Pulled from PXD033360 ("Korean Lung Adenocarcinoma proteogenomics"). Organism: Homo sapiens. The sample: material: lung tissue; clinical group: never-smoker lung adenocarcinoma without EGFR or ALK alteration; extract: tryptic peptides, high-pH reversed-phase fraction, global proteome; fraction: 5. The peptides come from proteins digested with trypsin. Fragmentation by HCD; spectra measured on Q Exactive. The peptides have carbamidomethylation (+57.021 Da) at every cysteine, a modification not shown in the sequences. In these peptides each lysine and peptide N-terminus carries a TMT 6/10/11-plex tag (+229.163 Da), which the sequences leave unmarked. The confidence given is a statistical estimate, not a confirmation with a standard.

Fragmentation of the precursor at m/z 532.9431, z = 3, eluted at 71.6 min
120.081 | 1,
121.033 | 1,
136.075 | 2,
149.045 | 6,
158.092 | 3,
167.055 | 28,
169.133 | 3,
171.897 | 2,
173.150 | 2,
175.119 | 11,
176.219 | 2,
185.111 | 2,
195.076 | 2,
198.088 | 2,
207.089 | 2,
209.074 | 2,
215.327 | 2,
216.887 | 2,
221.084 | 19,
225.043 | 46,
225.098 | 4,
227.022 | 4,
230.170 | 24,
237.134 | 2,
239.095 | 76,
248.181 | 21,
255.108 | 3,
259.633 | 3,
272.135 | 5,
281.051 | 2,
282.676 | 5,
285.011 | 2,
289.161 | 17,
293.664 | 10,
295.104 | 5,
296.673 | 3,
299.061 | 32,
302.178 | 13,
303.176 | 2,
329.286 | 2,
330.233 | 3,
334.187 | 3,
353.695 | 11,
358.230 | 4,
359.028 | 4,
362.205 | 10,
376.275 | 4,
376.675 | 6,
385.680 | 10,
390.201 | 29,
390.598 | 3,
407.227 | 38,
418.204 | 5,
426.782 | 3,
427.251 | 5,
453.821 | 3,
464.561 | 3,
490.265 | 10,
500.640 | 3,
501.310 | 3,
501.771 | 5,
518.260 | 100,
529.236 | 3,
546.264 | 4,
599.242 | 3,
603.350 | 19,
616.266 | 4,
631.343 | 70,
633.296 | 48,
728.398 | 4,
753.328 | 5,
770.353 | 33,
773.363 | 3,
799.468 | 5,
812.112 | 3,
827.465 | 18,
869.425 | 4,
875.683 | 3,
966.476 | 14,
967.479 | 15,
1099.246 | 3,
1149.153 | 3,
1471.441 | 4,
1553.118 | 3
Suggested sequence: CQIPVHSQENR 0.99
PTMs: only the fixed ones | Chemical formula: C63[13C]4H110N21[15N]O21S | Precursor mass error: +2.1 ppm | Bond coverage: 10 of 10 | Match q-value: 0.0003 | Protein's organism: Homo sapiens | Observed mass: 1595.807 Da | Order not shown by the fragments: none
Ion assignments:
y1-NH3: 158.092
y1: 175.119
internal HS-H2O: 207.089
internal HS: 225.098
tag ion: 230.170
internal VH: 237.134
y2-NH3: 272.135
y2: 289.161
internal PVH: 334.187
a1: 362.205
y6-H2O++: 376.675
y6++: 385.680
b1: 390.201
y3: 418.204
a2: 490.265
b2: 518.260
y4-NH3: 529.236
y4: 546.264
a3: 603.350
y5-NH3: 616.266
b3: 631.343
y5: 633.296
b4: 728.398
y6-NH3: 753.328
y6: 770.353
a5: 799.468
b5: 827.465
y7: 869.425
y8: 966.476
y8 M+1: 967.479